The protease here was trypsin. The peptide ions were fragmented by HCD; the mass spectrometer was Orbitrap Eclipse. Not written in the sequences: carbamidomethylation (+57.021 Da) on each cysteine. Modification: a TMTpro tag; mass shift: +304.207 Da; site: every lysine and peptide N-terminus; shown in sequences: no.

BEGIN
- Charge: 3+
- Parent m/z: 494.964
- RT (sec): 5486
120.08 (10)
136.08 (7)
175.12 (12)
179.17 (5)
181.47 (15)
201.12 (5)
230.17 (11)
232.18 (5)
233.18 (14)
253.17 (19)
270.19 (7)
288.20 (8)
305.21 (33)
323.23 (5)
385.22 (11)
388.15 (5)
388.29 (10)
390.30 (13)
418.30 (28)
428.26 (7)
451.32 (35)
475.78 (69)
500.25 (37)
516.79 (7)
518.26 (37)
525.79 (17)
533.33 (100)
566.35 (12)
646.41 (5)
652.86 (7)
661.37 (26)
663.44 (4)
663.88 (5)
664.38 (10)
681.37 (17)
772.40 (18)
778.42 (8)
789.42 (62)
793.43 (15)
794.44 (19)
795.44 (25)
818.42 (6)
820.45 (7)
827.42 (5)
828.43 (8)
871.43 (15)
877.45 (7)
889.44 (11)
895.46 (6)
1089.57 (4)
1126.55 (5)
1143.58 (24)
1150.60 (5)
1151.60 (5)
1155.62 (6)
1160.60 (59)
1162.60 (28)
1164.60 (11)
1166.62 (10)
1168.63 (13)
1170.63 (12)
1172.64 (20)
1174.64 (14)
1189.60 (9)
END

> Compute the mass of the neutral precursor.
1481.870 Da = 3 × (m/z − 1.00728).

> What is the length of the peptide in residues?
7 residues long.

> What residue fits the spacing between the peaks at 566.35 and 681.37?
The residue mass of aspartate (D) is 115.03, which matches the gap of 115.02.

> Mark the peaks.
y1 +K: 451.32
y2 +D: 566.35
y3 +D: 681.37
y5^2 +LR: 475.78
b1 +L: 418.30
b2 +D: 533.33
b3 +L: 646.41
b6^2 +RDD: 516.79
y4-NH3: 820.45
a1: 390.30
internal DLR: 385.22
internal DLRD: 500.25
cleaved tag: 305.21

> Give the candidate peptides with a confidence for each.
1. LDLRDDK | 0.99

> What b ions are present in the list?
b1, b2, b3 and b6.

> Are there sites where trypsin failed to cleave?
Total missed: 1 (after R4).